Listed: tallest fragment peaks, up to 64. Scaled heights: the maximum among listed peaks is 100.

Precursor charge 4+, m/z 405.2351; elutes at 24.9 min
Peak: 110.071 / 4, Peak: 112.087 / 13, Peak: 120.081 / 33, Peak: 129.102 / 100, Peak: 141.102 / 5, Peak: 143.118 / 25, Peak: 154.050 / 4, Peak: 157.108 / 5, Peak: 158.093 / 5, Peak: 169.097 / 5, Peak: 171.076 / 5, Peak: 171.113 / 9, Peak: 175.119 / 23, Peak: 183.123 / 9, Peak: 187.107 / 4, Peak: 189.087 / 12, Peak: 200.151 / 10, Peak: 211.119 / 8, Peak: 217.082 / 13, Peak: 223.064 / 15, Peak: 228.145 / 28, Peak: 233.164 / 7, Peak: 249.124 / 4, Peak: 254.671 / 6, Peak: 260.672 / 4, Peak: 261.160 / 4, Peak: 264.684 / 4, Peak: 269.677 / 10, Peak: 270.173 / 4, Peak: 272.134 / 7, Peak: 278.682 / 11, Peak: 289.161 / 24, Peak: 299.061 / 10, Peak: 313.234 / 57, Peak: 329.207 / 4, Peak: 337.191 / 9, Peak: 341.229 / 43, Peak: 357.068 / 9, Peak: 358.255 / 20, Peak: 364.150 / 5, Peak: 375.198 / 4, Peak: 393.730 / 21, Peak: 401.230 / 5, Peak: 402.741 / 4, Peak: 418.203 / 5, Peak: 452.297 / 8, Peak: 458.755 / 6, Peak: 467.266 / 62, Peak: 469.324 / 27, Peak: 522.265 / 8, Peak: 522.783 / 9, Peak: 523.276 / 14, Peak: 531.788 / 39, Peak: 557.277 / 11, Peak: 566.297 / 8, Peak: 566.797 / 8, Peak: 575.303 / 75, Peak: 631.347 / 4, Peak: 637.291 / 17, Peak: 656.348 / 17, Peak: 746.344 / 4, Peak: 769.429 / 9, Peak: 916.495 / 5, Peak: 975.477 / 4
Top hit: RALKSEFLVRENR, near certain
Modifications: none | Bond coverage: 10 of 12 | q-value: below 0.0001 | Precursor neutral mass: 1616.911 Da
Fragment matches: 575.303 = y9^2, 467.266 = y7^2, 313.234 = a3, 341.229 = b3, 531.788 = y8^2, 120.081 = Imm-F, 228.145 = b2, 469.324 = b4, 289.161 = y2, 175.119 = y1, 393.730 = y6^2, 656.348 = y5-17, 523.276 = y8-17^2, 112.087 = Imm-R-17, 217.082 = int(SE), 189.087 = int(SE-28), 278.682 = b5^2, 557.277 = y4-17, 200.151 = a2, 269.677 = b5-18^2, 522.783 = y8-18^2, 337.191 = y5^2, 769.429 = y6-17, 566.797 = y9-18^2 M+1, 211.119 = b2-17, 452.297 = b4-17, 566.297 = y9-18^2, 233.164 = int(FL-28), 272.134 = y2-17, 458.755 = y7-17^2, 916.495 = y7-17, 157.108 = y1-18, 158.093 = y1-17, 364.150 = int(SEF), 418.203 = y3, 261.160 = int(FL)

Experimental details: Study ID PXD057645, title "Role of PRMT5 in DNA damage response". The sample comes from Homo sapiens. Sample conditions: treatment: untreated. Protein digestion was performed with trypsin. Which instrument and fragmentation? Orbitrap Exploris 240 and HCD.